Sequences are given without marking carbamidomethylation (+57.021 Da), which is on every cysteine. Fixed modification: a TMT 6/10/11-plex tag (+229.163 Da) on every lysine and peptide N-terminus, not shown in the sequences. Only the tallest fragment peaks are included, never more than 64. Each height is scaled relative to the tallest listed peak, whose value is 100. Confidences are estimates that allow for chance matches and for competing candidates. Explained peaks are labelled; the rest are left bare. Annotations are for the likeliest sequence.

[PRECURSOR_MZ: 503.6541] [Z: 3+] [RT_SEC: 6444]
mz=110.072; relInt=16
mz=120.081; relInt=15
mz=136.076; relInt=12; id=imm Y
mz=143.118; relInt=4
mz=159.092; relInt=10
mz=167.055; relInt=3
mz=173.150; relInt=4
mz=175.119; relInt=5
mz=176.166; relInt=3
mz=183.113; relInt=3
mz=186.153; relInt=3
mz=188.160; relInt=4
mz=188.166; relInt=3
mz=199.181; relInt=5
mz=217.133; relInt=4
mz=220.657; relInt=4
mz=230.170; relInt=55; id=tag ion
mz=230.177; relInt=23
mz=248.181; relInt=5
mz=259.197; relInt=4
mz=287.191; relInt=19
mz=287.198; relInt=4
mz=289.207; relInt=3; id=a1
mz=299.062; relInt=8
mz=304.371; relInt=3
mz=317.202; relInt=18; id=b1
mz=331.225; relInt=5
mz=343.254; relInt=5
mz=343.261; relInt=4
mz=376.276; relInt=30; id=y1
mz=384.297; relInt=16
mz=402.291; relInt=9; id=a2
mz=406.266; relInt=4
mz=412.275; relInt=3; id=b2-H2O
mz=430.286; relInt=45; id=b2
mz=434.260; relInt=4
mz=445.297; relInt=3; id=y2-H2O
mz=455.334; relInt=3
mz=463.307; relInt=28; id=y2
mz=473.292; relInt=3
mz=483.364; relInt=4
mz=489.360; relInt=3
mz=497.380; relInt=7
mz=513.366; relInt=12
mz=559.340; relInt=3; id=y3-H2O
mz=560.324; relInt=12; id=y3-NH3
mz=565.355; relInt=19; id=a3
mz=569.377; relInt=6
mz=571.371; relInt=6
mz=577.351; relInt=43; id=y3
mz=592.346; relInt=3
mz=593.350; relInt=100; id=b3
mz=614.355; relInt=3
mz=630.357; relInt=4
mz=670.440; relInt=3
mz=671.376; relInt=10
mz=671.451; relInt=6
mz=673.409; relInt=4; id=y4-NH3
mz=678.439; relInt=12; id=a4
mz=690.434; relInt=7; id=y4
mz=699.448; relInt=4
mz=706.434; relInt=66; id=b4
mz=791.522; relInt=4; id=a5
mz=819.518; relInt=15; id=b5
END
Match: SLYLLINSK (prob. 0.99)
Modifications: only the fixed ones
Molecular formula: C65[13C]8H123N13[15N]2O18
Share of listed intensity explained: 65%
Bond coverage: 8 of 8
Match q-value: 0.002
From protein: Ubiquitin-protein ligase E3C (UBE3C, Q15386)
Protein positions: 210-218
Stretches of unproven order: none

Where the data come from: The sample under study is from Homo sapiens. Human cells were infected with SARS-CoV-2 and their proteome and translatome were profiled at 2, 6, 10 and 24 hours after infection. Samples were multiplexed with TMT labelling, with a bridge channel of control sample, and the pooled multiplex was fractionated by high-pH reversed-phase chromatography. Sample conditions: run type: fraction series; material: cells; fraction: 8. The proteins underwent trypsin digestion. MS/MS on Q Exactive HF, fragmentation by HCD.